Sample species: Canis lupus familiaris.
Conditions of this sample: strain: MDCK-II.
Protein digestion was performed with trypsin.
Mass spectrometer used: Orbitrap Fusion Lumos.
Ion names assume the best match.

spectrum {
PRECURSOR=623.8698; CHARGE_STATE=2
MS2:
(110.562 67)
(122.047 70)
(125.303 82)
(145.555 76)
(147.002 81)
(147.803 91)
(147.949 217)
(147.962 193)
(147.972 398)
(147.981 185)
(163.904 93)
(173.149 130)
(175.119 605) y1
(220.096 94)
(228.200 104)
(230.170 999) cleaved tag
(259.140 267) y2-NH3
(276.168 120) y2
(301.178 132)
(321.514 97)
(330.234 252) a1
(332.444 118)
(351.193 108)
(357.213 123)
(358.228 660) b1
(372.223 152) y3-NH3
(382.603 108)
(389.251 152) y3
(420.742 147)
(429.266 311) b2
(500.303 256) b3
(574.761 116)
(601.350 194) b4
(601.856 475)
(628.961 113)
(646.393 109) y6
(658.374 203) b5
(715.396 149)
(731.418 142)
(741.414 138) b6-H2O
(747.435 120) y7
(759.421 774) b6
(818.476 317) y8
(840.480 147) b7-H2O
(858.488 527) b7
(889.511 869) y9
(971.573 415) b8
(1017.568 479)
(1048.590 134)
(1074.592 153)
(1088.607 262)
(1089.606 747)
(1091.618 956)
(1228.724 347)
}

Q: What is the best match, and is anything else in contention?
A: {"[TMT6plex]-QAATGTVLTR": 0.99}

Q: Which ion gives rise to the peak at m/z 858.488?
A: Identity of m/z 858.488: b7 - the first 7 residues (QAATGTV), charge 1+.